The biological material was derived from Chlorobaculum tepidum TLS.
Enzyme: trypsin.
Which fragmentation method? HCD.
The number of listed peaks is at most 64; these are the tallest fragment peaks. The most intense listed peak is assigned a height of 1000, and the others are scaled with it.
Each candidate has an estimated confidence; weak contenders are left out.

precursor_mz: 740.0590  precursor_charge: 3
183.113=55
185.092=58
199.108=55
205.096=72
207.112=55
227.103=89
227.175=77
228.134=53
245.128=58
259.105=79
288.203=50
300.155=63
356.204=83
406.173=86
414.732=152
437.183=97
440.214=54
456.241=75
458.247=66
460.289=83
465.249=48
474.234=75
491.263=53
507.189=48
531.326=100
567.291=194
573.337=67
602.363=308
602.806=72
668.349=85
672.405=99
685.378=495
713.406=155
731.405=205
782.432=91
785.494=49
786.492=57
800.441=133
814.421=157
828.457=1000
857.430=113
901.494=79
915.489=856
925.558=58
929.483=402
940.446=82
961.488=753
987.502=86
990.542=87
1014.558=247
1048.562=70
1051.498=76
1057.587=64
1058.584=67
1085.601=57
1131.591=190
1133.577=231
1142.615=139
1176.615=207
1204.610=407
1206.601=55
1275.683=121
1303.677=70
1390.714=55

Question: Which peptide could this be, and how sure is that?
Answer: AGARPFLSEFGAVSPEAAATLR (prob. 99%)

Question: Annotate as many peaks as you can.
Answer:
| m/z | ion |
|---|---|
| 828.457 | y8 |
| 915.489 | y9 |
| 1204.610 | b12 |
| 929.483 | b9 |
| 602.363 | y6 |
| 1014.558 | y10 |
| 1133.577 | b11 |
| 1176.615 | a12 |
| 731.405 | y7 |
| 567.291 | b11^2 |
| 713.406 | b7 |
| 414.732 | y8^2 |
| 1142.615 | y12 |
| 800.441 | b8 |
| 1275.683 | a13 |
| 531.326 | y5 |
| 782.432 | b8-H2O |
| 227.103 | internal-PE |
| 356.204 | b4 |
| 460.289 | y4 |
| 901.494 | a9 |
| 456.241 | b9-H2O^2 |
| 602.806 | b12^2 |
| 205.096 | internal-FG |
| 1303.677 | b13 |
| 458.247 | y9^2 |
| 185.092 | internal-SP |
| 245.128 | internal-PF |
| 1085.601 | y11 |
| 199.108 | internal-PE-CO |
| 1390.714 | b14 |
| 440.214 | internal-PEAAA |
| 228.134 | internal-GAV |
| 288.203 | y2 |
| 465.249 | b9^2 |
Looks chimeric with: FSNGIFEPLWNR, 2+, precursor 740.37. Ions: b4 406.173, y5 685.378, y6 814.421, y7 961.488, y9 1131.591